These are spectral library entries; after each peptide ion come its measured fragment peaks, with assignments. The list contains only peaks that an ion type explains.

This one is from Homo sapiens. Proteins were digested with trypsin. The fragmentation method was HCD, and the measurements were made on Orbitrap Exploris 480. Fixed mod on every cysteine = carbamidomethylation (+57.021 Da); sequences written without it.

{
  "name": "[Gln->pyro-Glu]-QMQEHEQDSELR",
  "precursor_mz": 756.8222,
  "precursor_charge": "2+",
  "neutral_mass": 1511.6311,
  "productMz": [175.120,215.085,243.081,258.110,267.110,271.178,288.205,371.141,504.279,507.237,562.756,619.309,627.273,637.244,730.333,738.290,747.365,747.826,748.318,766.288,876.410,894.350,1009.376,1013.461,1142.512,1225.445],
  "height": [46.0,7.3,15.9,7.5,22.2,10.8,65.8,41.7,70.0,67.0,13.9,34.1,17.5,54.2,10.6,13.9,70.9,39.8,51.4,34.3,100.0,10.6,16.8,49.3,17.4,16.3],
  "ion": ["y1","a2","b2","int. QE","int. EH","y2-NH3","y2","b3","y4","y8++","y9-H2O++","y5","y10-NH3++","b5","y6-NH3","a6","y6","parent-H2O++","parent-NH3++","b6","y7","b7","b8","y8","y9","b10"]
}
Confidence in the match: very high, 99%